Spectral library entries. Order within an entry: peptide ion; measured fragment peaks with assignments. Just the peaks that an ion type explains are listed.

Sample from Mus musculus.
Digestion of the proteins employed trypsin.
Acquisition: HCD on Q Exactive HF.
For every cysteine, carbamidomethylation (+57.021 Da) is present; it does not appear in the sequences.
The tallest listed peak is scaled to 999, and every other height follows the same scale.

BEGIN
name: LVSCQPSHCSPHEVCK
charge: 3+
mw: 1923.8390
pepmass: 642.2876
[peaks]
1016.425 61 y8+; 906.382 48 y15++; 856.849 387 y14++; 856.390 49 y7+; 847.838 39 y14-H2O++; 813.332 32 y13++; 769.361 84 y6+; 724.805 129 y12-NH3++
724.317 48 y12-H2O++; 672.306 41 y5+; 669.289 298 y11++; 620.763 34 y10++; 577.246 96 y9++; 535.255 48 y4+; 406.212 127 y3+; 376.129 71 int(SCQ)
307.143 257 y2+; 300.191 33 b3+; 289.096 55 int(CQ); 248.069 169 int(SC); 225.098 68 int(SH); 220.074 44 int(SC-CO); 213.159 270 b2+; 185.164 999 a2+
147.112 56 y1+; 133.043 38 imm C(cam); 130.086 31 y1-NH3+; 129.102 63 y1-H2O+
END
Confidence: 0.99

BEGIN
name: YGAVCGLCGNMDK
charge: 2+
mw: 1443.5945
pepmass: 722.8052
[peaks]
1281.516 74 y12+; 1153.487 111 y10+; 1054.410 537 y9+; 1037.385 95 y9-NH3+; 894.377 388 y8+; 837.348 86 y7+; 707.242 60 y6-NH3+; 564.243 214 y5+
527.709 123 y9++; 393.176 67 y3+; 391.194 53 b4+; 363.201 223 a4+; 332.099 62 int(CGN); 331.143 111 int(AVC); 292.128 999 b3+; 274.116 72 b3-H2O+
262.139 89 y2+; 260.103 67 int(VC); 228.132 72 int(GAV); 221.092 820 b2+; 218.058 52 int(CG); 193.097 79 a2+; 147.112 191 y1+; 136.075 408 imm Y
133.043 171 imm C(cam); 130.086 85 y1-NH3+; 129.102 300 y1-H2O+
END
Confidence: 0.99

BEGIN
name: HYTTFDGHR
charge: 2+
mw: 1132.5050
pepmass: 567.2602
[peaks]
996.452 418 y8+; 978.433 59 y8-H2O+; 833.389 786 y7+; 815.375 105 y7-H2O+; 732.340 174 y6+; 632.286 41 b5-H2O+; 631.292 94 y5+; 558.252 113 precursor-H2O++
484.227 41 y4+; 467.199 39 y4-NH3+; 402.175 31 b3+; 369.198 804 y3+; 301.129 995 b2+; 273.134 999 a2+; 265.118 42 int(YT); 237.123 39 int(YT-CO)
195.087 39 int(GH); 175.119 388 y1+; 158.092 31 y1-NH3+; 136.075 166 imm Y
END
Confidence: 0.99